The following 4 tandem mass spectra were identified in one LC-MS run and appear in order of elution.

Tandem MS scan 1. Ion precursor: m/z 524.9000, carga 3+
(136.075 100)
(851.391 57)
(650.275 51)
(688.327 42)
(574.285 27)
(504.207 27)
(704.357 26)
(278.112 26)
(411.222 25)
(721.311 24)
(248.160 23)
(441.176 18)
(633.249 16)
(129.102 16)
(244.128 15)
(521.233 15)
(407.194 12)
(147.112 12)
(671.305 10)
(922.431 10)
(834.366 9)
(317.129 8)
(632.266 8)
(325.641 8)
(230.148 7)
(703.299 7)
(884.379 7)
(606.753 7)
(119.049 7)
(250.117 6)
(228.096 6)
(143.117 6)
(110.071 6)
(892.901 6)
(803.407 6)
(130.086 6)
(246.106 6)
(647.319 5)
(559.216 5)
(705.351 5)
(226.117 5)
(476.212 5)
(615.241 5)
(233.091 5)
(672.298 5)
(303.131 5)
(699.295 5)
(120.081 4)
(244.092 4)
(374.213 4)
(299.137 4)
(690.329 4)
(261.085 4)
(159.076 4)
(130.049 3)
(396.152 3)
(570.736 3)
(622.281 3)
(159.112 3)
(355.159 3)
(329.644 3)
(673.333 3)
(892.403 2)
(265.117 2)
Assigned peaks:
m/z 147.11: y1
m/z 248.16: y2
m/z 411.22: y3
m/z 574.29: y4
m/z 688.33: y5
m/z 851.39: y6
m/z 922.43: y7
m/z 244.13: b2
m/z 407.19: b3
m/z 521.23: b4
m/z 650.28: b5
m/z 325.64: b5(2+)
m/z 721.31: b6
m/z 884.38: b7
m/z 129.10: y1-H2O
m/z 130.09: y1-NH3
m/z 230.15: y2-H2O
m/z 671.31: y5-NH3
m/z 834.37: y6-NH3
m/z 226.12: b2-H2O
m/z 504.21: b4-NH3
m/z 632.27: b5-H2O
m/z 633.25: b5-NH3
m/z 317.13: b5-NH3(2+)
m/z 703.30: b6-H2O
m/z 622.28: a5
m/z 244.09: int. NE
m/z 250.12: int. YN-CO
m/z 265.12: int. YT
m/z 278.11: int. YN
m/z 441.18: int. YNY
m/z 136.08: imm Y
What it could be:
1) KDYNEAYNYYTK via the M+1 peak | fairly confident
Molecular formula: C72H98N16O24
Intensity explained: 78%
Bonds covered: 10 of 11
Observed mass: 1571.678 Da (M+1 peak)

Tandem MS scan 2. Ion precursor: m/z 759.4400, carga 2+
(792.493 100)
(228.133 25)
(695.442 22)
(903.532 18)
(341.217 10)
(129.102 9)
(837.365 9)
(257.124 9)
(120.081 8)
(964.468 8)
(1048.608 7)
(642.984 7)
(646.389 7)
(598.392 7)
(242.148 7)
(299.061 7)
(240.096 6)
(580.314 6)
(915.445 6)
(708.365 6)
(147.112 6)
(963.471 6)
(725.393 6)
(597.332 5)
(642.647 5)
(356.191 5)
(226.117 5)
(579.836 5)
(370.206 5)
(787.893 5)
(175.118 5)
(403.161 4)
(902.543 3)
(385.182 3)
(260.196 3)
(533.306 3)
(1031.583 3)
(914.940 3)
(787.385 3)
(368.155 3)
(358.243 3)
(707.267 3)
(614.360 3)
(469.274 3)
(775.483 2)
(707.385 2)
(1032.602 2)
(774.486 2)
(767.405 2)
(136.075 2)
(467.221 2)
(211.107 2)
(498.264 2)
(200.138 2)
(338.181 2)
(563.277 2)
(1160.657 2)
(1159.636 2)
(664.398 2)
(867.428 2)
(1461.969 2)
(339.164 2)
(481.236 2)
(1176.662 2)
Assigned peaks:
m/z 147.11: y1
m/z 260.20: y2
m/z 598.39: y5
m/z 695.44: y6
m/z 792.49: y7
m/z 1048.61: y9
m/z 1176.66: y10
m/z 228.13: b2
m/z 341.22: b3
m/z 469.27: b4
m/z 597.33: b5
m/z 725.39: b6
m/z 129.10: y1-H2O
m/z 903.53: y8-NH3
m/z 1031.58: y9-NH3
m/z 1159.64: y10-NH3
m/z 211.11: b2-NH3
m/z 707.39: b6-H2O
m/z 708.37: b6-NH3
m/z 200.14: a2
m/z 226.12: int. QP
m/z 242.15: int. LQ
m/z 257.12: int. QQ
m/z 356.19: int. NLQ
m/z 370.21: int. LQQ
m/z 385.18: int. QQQ
m/z 498.26: int. LQQQ
m/z 533.31: int. PPPLQ
m/z 646.39: int. PPPLQI
What it could be:
1) INLQQQPPPLQIK via the M+1 peak | fairly confident
Molecular formula: C69H117N19O19
Intensity explained: 68%
Bonds covered: 9 of 12
Observed mass: 1516.865 Da (M+1 peak)

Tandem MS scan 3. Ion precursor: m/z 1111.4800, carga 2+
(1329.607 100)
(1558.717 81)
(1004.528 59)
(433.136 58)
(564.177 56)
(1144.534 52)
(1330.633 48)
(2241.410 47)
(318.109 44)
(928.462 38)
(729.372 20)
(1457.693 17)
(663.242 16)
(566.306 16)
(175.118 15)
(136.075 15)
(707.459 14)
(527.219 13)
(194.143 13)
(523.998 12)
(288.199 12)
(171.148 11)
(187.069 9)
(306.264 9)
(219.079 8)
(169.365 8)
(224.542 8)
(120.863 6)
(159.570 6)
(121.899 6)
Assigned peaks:
m/z 175.12: y1
m/z 288.20: y2
m/z 566.31: y4
m/z 729.37: y5
m/z 928.46: y7
m/z 1144.53: y9
m/z 1329.61: y11
m/z 1457.69: y12
m/z 1558.72: y13
m/z 433.14: b4
m/z 564.18: b5
m/z 663.24: b6
m/z 219.08: a2
m/z 187.07: int. GE
m/z 318.11: int. MGE
m/z 136.08: imm Y
What it could be:
1) DMGEMVTQGQTDAQYMFLR via the M+1 peak | fairly confident
Molecular formula: C93H145N25O32S3
Intensity explained: 68%
Bonds covered: 11 of 18
Observed mass: 2220.945 Da (M+1 peak)

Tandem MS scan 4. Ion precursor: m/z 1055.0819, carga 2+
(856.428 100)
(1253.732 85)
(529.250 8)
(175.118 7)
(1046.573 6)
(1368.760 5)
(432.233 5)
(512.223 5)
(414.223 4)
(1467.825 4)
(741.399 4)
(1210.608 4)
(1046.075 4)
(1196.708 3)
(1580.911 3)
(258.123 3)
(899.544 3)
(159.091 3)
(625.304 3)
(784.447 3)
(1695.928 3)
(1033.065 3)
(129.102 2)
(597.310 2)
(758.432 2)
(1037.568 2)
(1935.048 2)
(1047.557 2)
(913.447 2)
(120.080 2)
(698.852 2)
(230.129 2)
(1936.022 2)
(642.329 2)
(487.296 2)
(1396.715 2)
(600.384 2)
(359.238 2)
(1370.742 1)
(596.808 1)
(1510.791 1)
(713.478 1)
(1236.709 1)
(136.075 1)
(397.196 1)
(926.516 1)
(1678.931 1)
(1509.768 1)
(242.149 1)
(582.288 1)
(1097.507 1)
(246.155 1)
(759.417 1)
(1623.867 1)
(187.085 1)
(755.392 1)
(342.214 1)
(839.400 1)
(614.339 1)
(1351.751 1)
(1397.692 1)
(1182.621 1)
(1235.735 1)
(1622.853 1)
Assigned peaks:
m/z 175.12: y1
m/z 246.16: y2
m/z 359.24: y3
m/z 487.30: y4
m/z 600.38: y5
m/z 899.54: y7
m/z 1196.71: y10
m/z 1253.73: y11
m/z 1368.76: y12
m/z 1467.83: y13
m/z 1580.91: y14
m/z 1695.93: y15
m/z 926.52: y16(2+)
m/z 258.12: b2
m/z 414.22: b3
m/z 529.25: b4
m/z 642.33: b5
m/z 741.40: b6
m/z 856.43: b7
m/z 913.45: b8
m/z 1210.61: b11
m/z 698.85: b12(2+)
m/z 1509.77: b13
m/z 755.39: b13(2+)
m/z 1622.85: b14
m/z 1935.05: b17
m/z 342.21: y3-NH3
m/z 1235.74: y11-H2O
m/z 1236.71: y11-NH3
m/z 397.20: b3-NH3
m/z 512.22: b4-NH3
m/z 625.30: b5-NH3
m/z 839.40: b7-NH3
m/z 596.81: b11-H2O(2+)
m/z 230.13: a2
m/z 614.34: a5
m/z 1182.62: a11
m/z 1046.08: precursor-H2O(2+)
m/z 1046.57: precursor-NH3(2+)
m/z 242.15: int. LQ
m/z 159.09: imm W
m/z 597.31: b11-H2O(2+) isotope
m/z 1623.87: b14 isotope
What it could be:
1) AWRDIVDGPTVWLLQLAR | confident
Molecular formula: C98H153N27O25
Intensity explained: 89%
Bonds covered: 14 of 17
Observed mass: 2108.149 Da

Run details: This one is from Homo sapiens. For digestion, trypsin was used. The method of fragmentation was HCD.